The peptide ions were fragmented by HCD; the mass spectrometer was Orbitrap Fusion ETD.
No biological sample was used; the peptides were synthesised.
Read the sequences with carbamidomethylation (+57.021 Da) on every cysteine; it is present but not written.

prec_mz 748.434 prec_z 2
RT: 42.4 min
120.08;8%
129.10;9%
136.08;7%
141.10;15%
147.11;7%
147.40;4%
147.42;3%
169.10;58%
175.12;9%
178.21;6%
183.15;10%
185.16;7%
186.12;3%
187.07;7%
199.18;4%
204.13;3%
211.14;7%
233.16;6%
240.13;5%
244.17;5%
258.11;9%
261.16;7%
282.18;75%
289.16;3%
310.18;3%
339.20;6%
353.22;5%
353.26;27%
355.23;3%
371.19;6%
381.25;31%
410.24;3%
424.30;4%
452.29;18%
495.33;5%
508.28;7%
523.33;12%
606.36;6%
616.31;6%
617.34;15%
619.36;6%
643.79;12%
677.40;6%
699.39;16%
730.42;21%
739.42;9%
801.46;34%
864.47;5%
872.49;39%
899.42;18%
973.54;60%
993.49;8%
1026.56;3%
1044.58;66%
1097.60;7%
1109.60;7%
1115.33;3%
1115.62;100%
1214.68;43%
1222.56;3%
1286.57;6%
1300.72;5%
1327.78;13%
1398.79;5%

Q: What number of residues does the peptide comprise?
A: Residue count: 15.

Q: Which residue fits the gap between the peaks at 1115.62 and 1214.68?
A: The interval measures 99.06 and matches valine (V), residue mass 99.07.

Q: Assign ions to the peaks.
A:
ion	m/z
y1	175.12
y2	289.16
y5	617.34
y6	730.42
y7	801.46
y8	872.49
y9	973.54
y10	1044.58
y11	1115.62
y12	1214.68
y13	1327.78
y14	1398.79
b2	169.10
b3	282.18
b4	381.25
b5	452.29
b6	523.33
y10-H2O	1026.56
y11-H2O	1097.60
b7-H2O	606.36
b8-H2O	677.40
a2	141.10
a4	353.26
a6	495.33
precursor-H2O^2	739.42
int(ALVA)	355.23

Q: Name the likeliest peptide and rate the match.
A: PALVAATAALNTLNR
Estimated probability: 0.99

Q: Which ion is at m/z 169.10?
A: The signal at m/z 169.10 is annotated b2: the first 2 residues (PA), charge 1+.

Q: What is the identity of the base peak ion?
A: Peak m/z 1115.62 -> y11: the last 11 residues (AATAALNTLNR), charge 1+.

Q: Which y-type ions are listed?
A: y1, y2, y5, y6, y7, y8, y9, y10, y11, y12, y13 and y14.

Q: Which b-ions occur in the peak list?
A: b2, b3, b4, b5 and b6.